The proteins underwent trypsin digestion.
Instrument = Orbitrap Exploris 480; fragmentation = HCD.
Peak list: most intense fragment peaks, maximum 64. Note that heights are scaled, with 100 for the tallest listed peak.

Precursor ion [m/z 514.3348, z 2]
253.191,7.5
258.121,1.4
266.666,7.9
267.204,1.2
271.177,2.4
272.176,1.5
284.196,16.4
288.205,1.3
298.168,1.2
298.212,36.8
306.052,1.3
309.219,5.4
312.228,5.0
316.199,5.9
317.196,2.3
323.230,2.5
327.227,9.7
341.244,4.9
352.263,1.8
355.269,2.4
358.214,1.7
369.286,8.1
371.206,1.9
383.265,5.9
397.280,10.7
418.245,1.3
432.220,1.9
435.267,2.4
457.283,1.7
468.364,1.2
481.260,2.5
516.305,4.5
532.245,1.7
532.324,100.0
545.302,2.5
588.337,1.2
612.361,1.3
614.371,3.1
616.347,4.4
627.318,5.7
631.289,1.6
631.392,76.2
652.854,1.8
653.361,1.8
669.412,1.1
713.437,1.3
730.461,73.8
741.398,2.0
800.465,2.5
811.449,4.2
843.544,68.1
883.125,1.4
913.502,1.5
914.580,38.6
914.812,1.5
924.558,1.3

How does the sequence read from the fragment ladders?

The precursor at m/z 514.3348 with charge 2+ has a neutral mass of 1026.655 Da.

y ions read from the C-terminal end; the starting point is water plus a proton (19.018):
y2 288.205: +269.187 = a gap, perhaps L/I + R
y3 435.267: +147.062 = F
y4 532.324: +97.057 = P
y5 631.392: +99.068 = V
y6 730.461: +99.069 = V
y7 843.544: +113.083 = L/I
y8 914.580: +71.036 = A
Last y ion to MH+: 113.08 = L/I

We read the b series from the N-terminus, starting from a proton (1.007):
b? 298.212: +297.205 = a gap that this step does not resolve
b? 397.280: +99.068 = V

These singly charged ions give only part of the sequence: LALVVPF<269.187>. I and L are not distinguished.

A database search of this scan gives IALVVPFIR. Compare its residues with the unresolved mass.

IR weighs 269.185, for the gap of 269.187.
The peptide's calculated mass is 1026.659 Da.

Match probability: 0.99
Labelled peaks: y4²⁺ = 266.666, y2-NH3 = 271.177, internal ALV = 284.196, y2 = 288.205, b3 = 298.212, internal LVV = 312.228, y5²⁺ = 316.199, internal PFI = 358.214, a4 = 369.286, internal ALVV = 383.265, b4 = 397.280, y3-NH3 = 418.245, y3 = 435.267, internal VPFI = 457.283, y4 = 532.324, y5-NH3 = 614.371, y5 = 631.392, y6-NH3 = 713.437, y6 = 730.461, y7 = 843.544, y8 = 914.580
Another precursor seems to contribute: RGEGNLLALAIDAAR/3 at m/z 513.96, with y3 = 317.196, y4 = 432.220, y5 = 545.302, b6 = 627.318, y8 = 800.465